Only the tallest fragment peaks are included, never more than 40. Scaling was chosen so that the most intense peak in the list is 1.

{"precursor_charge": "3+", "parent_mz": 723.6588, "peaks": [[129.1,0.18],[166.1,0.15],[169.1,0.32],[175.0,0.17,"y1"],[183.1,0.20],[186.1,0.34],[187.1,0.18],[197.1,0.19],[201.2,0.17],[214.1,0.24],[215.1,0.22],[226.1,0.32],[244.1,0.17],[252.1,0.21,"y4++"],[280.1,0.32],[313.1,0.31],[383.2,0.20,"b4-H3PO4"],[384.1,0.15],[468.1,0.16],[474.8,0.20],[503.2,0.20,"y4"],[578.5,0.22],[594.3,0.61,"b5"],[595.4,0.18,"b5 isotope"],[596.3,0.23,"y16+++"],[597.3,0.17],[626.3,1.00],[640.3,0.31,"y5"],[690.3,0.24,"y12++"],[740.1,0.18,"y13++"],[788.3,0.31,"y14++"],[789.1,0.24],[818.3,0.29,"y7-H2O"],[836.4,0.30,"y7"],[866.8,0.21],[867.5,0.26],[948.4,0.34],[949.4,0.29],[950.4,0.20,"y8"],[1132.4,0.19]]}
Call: SES[Phospho]PIPVADQDNPVHAQER
Conf.: 0.70
Lower-ranked matches: S[Phospho]ESPIPVADQDNPVHAQER (0.25)
The site of the modification is ambiguous.

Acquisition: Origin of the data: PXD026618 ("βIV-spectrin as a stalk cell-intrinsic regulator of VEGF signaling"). Organism(s): Mus musculus. The sample: material: endothelial cells; extract: phosphopeptide enrichment, TiO2. Which instrument? Orbitrap Fusion Lumos. Fragment m/z values are accurate only to about 0.5.